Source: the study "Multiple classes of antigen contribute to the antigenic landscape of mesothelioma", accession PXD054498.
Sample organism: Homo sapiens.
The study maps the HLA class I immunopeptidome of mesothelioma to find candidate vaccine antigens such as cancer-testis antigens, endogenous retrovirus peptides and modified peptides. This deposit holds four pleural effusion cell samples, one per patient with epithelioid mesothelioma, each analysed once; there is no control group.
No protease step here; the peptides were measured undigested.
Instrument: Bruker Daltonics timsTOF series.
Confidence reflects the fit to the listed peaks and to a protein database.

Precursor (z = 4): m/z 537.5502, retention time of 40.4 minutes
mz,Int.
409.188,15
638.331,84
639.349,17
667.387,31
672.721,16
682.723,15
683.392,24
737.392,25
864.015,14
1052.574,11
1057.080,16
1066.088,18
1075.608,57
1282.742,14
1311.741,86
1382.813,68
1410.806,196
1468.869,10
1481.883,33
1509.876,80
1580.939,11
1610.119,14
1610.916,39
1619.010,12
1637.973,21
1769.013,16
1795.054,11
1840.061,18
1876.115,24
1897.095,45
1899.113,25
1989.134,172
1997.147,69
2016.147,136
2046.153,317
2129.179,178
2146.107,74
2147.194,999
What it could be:
1. TGNVSIRGRILSGVVTKMKM: very likely
PTMs: none; Elemental formula: C91H167N29O26S2; Theoretical neutral mass: 2146.2078 Da; Precursor error: -16.8 ppm; Intensity explained: 71%; Bonds covered: 7 of 19; Protein: Small ribosomal subunit protein uS17 (RPS11, P62280); Taxon: Homo sapiens; Observed mass: 2146.172 Da
Ion assignments:
409.19: y3
638.33: y5
682.72: y19^3
737.39: y6
1311.74: b13
1382.81: a14
1410.81: b14
1481.88: a15
1509.88: b15
1610.92: b16
1989.13: y18
2046.15: y19
2147.19: precursor